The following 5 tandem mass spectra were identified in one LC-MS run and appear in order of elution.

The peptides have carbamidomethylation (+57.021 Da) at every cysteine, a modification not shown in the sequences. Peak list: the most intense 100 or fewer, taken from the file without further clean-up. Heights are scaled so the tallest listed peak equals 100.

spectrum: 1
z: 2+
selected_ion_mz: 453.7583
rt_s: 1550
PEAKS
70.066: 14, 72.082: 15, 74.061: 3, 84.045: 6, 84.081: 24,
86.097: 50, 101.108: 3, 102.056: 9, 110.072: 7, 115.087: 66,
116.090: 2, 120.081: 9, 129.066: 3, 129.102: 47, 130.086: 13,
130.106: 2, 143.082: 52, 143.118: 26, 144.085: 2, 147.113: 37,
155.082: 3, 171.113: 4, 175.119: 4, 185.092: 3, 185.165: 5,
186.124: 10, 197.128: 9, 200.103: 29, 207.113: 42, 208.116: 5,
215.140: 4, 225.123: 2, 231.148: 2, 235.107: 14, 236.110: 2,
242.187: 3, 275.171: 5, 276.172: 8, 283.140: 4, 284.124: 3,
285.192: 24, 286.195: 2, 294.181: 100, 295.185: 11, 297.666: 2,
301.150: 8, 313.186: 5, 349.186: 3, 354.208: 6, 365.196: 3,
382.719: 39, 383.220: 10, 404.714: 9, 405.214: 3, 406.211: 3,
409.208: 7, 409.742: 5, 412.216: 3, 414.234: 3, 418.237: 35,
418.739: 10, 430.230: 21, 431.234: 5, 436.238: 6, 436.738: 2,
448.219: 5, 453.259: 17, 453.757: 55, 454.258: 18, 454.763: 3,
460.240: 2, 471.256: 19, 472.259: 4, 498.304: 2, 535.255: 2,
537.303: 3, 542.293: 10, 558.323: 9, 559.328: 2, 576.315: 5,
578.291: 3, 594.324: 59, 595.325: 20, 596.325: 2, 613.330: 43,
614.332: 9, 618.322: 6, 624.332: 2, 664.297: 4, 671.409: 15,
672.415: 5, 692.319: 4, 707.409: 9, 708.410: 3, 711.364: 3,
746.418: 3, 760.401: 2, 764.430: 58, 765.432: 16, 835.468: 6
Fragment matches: 84.081 [imm(K-17)], 86.097 [imm(L/I)], 101.108 [imm(K)], 115.087 [a2], 116.090 [a2 iso1], 120.081 [imm(F)], 129.066 [AG internal], 129.102 [y1-18], 130.086 [y1-17], 130.106 [y1-18 iso1], 143.082 [b2], 143.118 [GI-28 internal], 144.085 [b2 iso1], 147.113 [y1], 171.113 [GI internal], 186.124 [GK internal], 200.103 [b3], 276.172 [y2-18], 285.192 [a4], 286.195 [a4 iso1], 294.181 [y2], 295.185 [y2 iso1], 297.666 [y5^2], 301.150 [GKD internal], 313.186 [b4], 354.208 [y6^2], 382.719 [y7^2], 383.220 [y7^2 iso1], 409.208 [y3], 414.234 [IGKD internal], 418.237 [y8^2], 418.739 [y8^2 iso1], 448.219 [GKDF internal], 453.757 [prec^2], 454.258 [prec^2 iso1], 454.763 [prec^2 iso2], 498.304 [b6], 537.303 [y4], 576.315 [y5-18], 594.324 [y5], 595.325 [y5 iso1], 596.325 [y5 iso2], 613.330 [b7], 614.332 [b7 iso1], 707.409 [y6], 708.410 [y6 iso1], 746.418 [y7-18], 760.401 [b8], 764.430 [y7], 765.432 [y7 iso1], 835.468 [y8]
Best hit: AAGIGKDFK (confidence 99%)
Chemical formula: C41H67N11O12; Calculated mass: 905.4971 Da; Organism: Homo sapiens

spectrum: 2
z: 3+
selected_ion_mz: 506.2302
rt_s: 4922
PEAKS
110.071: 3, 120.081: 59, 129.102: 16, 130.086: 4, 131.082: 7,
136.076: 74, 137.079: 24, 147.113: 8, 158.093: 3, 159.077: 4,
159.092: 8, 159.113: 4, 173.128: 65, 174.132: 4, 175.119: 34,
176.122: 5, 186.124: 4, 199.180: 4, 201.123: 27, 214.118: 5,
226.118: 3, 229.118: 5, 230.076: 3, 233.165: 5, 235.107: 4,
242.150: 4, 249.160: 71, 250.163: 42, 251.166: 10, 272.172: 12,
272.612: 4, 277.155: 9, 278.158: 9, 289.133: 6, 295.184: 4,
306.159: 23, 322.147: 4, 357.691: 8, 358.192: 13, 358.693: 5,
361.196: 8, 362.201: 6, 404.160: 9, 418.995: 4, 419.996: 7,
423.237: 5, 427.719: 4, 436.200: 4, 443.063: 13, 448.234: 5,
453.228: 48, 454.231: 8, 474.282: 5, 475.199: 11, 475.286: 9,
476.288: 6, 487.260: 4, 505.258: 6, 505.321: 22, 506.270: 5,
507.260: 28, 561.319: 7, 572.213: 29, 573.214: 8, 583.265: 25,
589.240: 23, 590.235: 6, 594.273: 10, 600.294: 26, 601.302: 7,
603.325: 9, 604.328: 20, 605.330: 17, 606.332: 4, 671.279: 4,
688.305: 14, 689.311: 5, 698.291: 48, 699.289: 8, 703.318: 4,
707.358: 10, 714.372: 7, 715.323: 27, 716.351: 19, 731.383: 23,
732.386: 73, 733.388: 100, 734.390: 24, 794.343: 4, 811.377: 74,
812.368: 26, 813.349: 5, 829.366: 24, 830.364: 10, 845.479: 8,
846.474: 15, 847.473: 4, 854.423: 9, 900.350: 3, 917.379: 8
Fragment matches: 120.081 [imm(F)], 158.093 [y1-17], 175.119 [y1], 176.122 [y1 iso1], 226.118 [b2-18], 289.133 [y2-17], 306.159 [y2], 404.160 [b3], 436.200 [y3-17], 453.228 [y3], 454.231 [y3 iso1], 475.199 [b4], 572.213 [b5-17], 573.214 [b5-17 iso1], 583.265 [y4-17], 589.240 [b5], 600.294 [y4], 601.302 [y4 iso1], 671.279 [b6-17], 688.305 [b6], 689.311 [b6 iso1], 698.291 [y5-17], 699.289 [y5-17 iso1], 715.323 [y5], 829.366 [y6], 830.364 [y6 iso1], 900.350 [b8-17], 917.379 [b8]
Best hit: KDCANVNDFFMR (confidence 99%)
Chemical formula: C64H97N19O20S2; Calculated mass: 1515.6599 Da; Organism: Homo sapiens

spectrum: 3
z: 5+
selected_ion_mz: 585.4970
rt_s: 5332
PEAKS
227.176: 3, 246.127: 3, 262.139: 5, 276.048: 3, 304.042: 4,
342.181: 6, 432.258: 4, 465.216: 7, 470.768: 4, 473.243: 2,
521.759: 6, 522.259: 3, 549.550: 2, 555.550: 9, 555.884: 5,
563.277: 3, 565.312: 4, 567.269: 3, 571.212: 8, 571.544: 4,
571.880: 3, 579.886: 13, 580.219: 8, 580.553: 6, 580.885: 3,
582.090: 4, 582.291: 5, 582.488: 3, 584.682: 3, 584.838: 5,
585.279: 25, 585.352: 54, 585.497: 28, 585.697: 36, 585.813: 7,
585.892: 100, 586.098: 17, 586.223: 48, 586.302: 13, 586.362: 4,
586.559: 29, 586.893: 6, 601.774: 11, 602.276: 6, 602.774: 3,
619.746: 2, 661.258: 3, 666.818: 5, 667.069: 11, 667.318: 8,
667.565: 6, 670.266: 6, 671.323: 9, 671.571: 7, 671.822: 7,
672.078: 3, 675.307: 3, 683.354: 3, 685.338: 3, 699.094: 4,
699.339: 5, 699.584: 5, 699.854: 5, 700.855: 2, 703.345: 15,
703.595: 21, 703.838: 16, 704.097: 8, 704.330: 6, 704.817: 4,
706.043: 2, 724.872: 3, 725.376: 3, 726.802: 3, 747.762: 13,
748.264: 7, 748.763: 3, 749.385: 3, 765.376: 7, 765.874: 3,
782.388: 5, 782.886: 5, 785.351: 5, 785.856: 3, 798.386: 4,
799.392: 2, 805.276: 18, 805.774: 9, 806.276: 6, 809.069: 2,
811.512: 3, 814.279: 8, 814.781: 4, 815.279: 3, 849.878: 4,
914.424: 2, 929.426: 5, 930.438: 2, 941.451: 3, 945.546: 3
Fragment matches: 342.181 [y5^2], 432.258 [y3], 465.216 [y7^2], 521.759 [y8^2], 522.259 [y8^2 iso1], 582.090 [prec-17^5], 582.291 [prec-17^5 iso1], 582.488 [prec-17^5 iso2], 585.497 [prec^5], 585.697 [prec^5 iso1], 585.892 [prec^5 iso2], 586.098 [prec^5 iso3], 601.774 [y9^2], 602.276 [y9^2 iso1], 602.774 [y9^2 iso2], 675.307 [y10^2], 683.354 [y5], 785.351 [y12^2], 785.856 [y12^2 iso1], 798.386 [y6], 799.392 [y6 iso1], 849.878 [y13^2], 929.426 [y7]
Best hit: IKEENEKLLKEYGFCIMDNHKER (confidence 99%)
Chemical formula: C127H203N35O40S2; Calculated mass: 2922.4368 Da; Organism: Homo sapiens

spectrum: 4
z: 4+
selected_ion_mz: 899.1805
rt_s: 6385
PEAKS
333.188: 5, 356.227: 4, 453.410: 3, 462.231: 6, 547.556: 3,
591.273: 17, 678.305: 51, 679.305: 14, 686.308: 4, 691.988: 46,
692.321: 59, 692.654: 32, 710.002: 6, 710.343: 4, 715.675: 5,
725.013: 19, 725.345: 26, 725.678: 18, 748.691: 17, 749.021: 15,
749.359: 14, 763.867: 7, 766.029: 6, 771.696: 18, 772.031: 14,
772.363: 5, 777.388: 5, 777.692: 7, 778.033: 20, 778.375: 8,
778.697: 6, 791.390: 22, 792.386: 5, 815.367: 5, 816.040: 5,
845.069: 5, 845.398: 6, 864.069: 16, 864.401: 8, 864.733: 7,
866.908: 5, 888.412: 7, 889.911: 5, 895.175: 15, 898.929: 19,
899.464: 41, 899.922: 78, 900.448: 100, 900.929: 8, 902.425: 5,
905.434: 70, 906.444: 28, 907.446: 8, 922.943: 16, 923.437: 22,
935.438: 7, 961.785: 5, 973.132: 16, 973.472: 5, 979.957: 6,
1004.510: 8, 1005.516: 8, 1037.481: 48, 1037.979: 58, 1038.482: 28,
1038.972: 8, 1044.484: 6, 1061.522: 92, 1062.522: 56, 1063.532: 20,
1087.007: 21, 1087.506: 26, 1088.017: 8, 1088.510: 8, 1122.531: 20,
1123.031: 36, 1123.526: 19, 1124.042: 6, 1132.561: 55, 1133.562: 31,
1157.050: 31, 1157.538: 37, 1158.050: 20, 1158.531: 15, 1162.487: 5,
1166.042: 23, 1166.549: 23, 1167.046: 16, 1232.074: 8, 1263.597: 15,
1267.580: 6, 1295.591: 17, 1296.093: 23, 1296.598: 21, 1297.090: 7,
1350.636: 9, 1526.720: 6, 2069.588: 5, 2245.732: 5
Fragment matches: 333.188 [y3], 356.227 [b3], 462.231 [y4], 591.273 [y5], 678.305 [y6], 679.305 [y6 iso1], 691.988 [b19^3], 692.321 [b19^3 iso1], 692.654 [b19^3 iso2], 725.013 [b20^3], 725.345 [b20^3 iso1], 725.678 [b20^3 iso2], 748.691 [b21^3], 749.021 [b21^3 iso1], 749.359 [b21^3 iso2], 777.692 [b22^3], 791.390 [y7], 845.069 [b24^3], 845.398 [b24^3 iso1], 864.069 [b25^3], 864.401 [b25^3 iso1], 864.733 [b25^3 iso2], 866.908 [y17-17^2], 888.412 [y8-17], 905.434 [y8], 906.444 [y8 iso1], 907.446 [y8 iso2], 922.943 [b17^2], 923.437 [y18-17^2], 979.957 [b18^2], 1004.510 [y9], 1005.516 [y9 iso1], 1037.481 [b19^2], 1037.979 [b19^2 iso1], 1038.482 [b19^2 iso2], 1044.484 [y10-17], 1061.522 [y10], 1062.522 [y10 iso1], 1063.532 [y10 iso2], 1087.007 [b20^2], 1087.506 [b20^2 iso1], 1088.017 [b20^2 iso2], 1088.510 [b20^2 iso3], 1122.531 [b21^2], 1123.031 [b21^2 iso1], 1123.526 [b21^2 iso2], 1132.561 [y11], 1133.562 [y11 iso1], 1157.050 [b22-18^2], 1157.538 [b22-17^2], 1166.042 [b22^2], 1166.549 [b22^2 iso1], 1167.046 [b22^2 iso2], 1263.597 [y12], 1295.591 [b25^2], 1296.093 [b25^2 iso1], 1296.598 [b25^2 iso2], 1297.090 [b25^2 iso3], 1350.636 [y13]
Best hit: NKLKEPGGGSFRDDDDINDVASMAGVNLSEESAR (confidence 90%)
Chemical formula: C147H237N45O58S; Calculated mass: 3592.6700 Da; Organism: Homo sapiens

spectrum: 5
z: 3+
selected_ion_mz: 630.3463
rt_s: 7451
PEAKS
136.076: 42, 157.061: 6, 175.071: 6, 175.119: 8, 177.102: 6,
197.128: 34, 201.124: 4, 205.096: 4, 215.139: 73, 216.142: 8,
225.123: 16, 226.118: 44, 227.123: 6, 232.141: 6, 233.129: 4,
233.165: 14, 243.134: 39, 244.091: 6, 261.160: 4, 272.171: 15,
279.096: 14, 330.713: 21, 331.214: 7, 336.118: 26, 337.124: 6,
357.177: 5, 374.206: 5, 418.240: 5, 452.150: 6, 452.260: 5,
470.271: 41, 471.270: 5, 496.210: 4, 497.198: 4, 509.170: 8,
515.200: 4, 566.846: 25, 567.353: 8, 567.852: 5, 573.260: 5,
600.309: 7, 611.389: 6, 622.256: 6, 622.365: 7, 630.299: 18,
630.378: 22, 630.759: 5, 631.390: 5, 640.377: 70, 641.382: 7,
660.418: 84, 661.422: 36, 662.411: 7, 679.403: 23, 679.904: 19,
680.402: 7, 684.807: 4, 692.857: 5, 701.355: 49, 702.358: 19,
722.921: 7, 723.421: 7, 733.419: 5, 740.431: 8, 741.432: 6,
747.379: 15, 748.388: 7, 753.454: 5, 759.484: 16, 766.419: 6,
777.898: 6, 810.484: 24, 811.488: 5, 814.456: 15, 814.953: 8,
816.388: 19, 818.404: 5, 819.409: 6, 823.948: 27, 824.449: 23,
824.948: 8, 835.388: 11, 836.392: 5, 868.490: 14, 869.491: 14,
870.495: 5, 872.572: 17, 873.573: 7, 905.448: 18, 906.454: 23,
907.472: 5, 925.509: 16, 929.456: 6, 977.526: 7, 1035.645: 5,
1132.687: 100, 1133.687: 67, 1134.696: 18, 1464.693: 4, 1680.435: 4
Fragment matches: 136.076 [imm(Y)], 157.061 [SS-18 internal], 175.071 [SS internal], 175.119 [y1], 197.128 [VP internal], 215.139 [a2], 216.142 [a2 iso1], 225.123 [b2-18], 226.118 [PQ internal], 227.123 [PQ internal iso1], 233.165 [FL-28 internal], 243.134 [b2], 261.160 [FL internal], 330.713 [y5^2], 331.214 [y5^2 iso1], 374.206 [PYL internal], 515.200 [b5-17], 566.846 [y9^2], 567.353 [y9^2 iso1], 567.852 [y9^2 iso2], 622.365 [y10-17^2], 660.418 [y5], 661.422 [y5 iso1], 679.403 [y11^2], 679.904 [y11^2 iso1], 680.402 [y11^2 iso2], 722.921 [y12^2], 723.421 [y12^2 iso1], 759.484 [y6], 823.948 [y14^2], 824.449 [y14^2 iso1], 824.948 [y14^2 iso2], 872.572 [y7], 873.573 [y7 iso1], 1132.687 [y9], 1133.687 [y9 iso1], 1134.696 [y9 iso2]
Best hit: ELN(deam)SSPQPYLVPFLKR (confidence 99%)
Chemical formula: C88H137N21O25; Calculated mass: 1888.0094 Da; Organism: Homo sapiens

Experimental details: The sample originates from Homo sapiens. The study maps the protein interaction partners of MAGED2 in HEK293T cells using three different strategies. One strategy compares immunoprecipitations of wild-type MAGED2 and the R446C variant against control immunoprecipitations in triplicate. Conditions of this sample: strain: HEK293T; material: cells. Enzymatic digestion was performed using trypsin. The fragmentation method was HCD.